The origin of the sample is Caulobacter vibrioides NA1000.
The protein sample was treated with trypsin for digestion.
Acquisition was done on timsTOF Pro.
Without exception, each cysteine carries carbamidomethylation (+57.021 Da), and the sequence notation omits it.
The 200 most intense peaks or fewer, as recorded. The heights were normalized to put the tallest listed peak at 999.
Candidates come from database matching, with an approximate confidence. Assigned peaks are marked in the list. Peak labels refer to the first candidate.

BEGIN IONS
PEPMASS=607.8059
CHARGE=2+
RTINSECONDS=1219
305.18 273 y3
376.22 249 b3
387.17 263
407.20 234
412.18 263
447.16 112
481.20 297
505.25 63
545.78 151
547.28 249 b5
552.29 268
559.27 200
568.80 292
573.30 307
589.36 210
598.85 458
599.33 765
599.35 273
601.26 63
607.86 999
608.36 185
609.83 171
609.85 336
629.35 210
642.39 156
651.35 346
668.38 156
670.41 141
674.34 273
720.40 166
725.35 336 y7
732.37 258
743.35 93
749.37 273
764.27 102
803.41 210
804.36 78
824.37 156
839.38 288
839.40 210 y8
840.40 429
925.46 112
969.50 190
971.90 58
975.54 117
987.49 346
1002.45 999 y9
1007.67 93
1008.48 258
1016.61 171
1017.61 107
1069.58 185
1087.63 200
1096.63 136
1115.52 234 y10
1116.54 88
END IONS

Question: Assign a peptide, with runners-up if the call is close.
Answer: VIYNGYAEASK (99%)

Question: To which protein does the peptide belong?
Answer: NADH dehydrogenase (CCNA_01964, A0A0H3C8M7), residues 54 to 64.